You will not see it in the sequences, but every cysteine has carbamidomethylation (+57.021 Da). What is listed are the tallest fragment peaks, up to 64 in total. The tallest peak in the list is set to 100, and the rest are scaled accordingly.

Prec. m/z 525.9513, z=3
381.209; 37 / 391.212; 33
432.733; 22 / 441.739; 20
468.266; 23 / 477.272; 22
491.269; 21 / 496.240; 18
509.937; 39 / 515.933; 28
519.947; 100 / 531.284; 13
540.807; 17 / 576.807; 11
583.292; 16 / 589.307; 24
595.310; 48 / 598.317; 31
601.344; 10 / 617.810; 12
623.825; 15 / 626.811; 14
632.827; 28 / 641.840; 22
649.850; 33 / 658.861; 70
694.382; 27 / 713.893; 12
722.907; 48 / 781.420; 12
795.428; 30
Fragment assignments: {"y3": 381.209, "y4": 496.240, "y5": 595.310, "y6": 694.382, "y7": 795.428, "y10^2": 601.344, "y11^2": 658.861, "y12^2": 722.907, "b4": 531.284, "b6": 781.420, "b6^2": 391.212, "b7^2": 441.739, "b8^2": 491.269, "b9^2": 540.807, "b10^2": 598.317, "b11^2": 641.840, "y11-H2O^2": 649.850, "y12-H2O^2": 713.893, "b7-H2O^2": 432.733, "b10-H2O^2": 589.307, "b11-H2O^2": 632.827, "p-H2O^3": 519.947}
Best candidate: MKDRLHTVVDSFK (confidence 0.99)
Mods: none
Elemental formula: C69H114N20O20S
Precursor mass error: +5.2 ppm
Intensity explained: 79%
Protein: PsbP-like protein 1, chloroplastic (PPL1, P82538)
Residues: 215-227
Measured neutral mass: 1574.832 Da

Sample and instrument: Organism of origin: Arabidopsis thaliana. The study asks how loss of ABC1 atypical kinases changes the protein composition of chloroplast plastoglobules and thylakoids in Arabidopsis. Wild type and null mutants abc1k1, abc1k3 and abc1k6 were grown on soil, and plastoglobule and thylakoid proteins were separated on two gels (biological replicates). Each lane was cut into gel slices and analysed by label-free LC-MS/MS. Conditions of this sample: strain: Col-0; time: 2.5 weeks growth; medium: soil, 16 hour photoperiod. Proteins were digested with trypsin. The mass spectrometer used for acquisition was Q Exactive.